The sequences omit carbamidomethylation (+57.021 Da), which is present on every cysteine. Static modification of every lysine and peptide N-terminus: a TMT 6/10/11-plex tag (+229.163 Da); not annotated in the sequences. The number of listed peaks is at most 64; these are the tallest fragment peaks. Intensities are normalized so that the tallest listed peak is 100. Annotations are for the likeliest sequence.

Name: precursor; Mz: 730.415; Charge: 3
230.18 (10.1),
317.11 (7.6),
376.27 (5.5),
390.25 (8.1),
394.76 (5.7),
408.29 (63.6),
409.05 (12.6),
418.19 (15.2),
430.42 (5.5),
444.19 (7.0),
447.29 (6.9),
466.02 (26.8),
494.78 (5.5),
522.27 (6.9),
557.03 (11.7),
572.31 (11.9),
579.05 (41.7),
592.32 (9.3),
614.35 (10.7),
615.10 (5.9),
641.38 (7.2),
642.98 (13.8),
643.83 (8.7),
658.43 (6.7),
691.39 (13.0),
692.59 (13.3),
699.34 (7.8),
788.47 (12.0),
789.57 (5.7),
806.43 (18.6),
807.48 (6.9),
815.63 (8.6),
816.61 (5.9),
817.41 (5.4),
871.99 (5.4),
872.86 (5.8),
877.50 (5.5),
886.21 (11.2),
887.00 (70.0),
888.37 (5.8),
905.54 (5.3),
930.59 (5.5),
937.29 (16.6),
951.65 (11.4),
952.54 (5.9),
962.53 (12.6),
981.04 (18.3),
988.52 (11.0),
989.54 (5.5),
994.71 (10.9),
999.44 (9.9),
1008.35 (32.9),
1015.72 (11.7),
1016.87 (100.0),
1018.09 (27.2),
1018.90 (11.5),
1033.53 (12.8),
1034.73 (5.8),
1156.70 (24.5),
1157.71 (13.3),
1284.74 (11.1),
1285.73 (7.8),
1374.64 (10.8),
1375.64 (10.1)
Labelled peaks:
815.63 y5+
408.29 y5++
930.59 y6+ +D
466.02 y6++
1156.70 y8+ +PE
579.05 y8++
614.35 y9++ +A
1284.74 y10+ +G
642.98 y10++
692.59 y11++ +V
887.00 y15++
937.29 y16++ +T
317.11 b1+ +S
418.19 b2+ +T
572.31 b4+ +PG
806.43 b6+ +FS
905.54 b7+ +V
962.53 b8+ +G
1033.53 b9+ +A
1374.64 b12+ +PED
951.65 b15++ +KLG
1008.35 b16++ +I
788.47 b6-H2O+
557.03 b10-H2O++
390.25 a2+
691.39 a5+
789.57 b6-H2O+ isotope
807.48 b6+ isotope
1157.71 y8+ isotope
1285.73 y10+ isotope
1375.64 b12+ isotope
Leading candidate: STPGFSVGAPEDKLGIR
Probability: 0.99
Calculated mass: 2188.2258 Da | Intensity explained: 59% | Protein: Short-chain specific acyl-CoA dehydrogenase, mitochondrial (PECAL_5P27550, A0A8J2SVL1) | Location: 207-223 | Taxon: Pelagomonas calceolata | Measured neutral mass: 2188.223 Da | Stretches of unproven order: P3-G4, F5-S6, P10-E11, K13-G15

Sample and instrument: Species sampled: Pelagomonas calceolata. The sample: strain: CCMP1756; material: cells; medium: Aquil synthetic seawater; mixed conditions: iron replete, deplete and resupply at high and low light, day and night, plus pooled reference; fraction: 3. Digestion enzyme: trypsin. Instrument = LTQ Orbitrap Velos; fragmentation = CID. Fragment masses are of low resolution, good to about 0.5 m/z.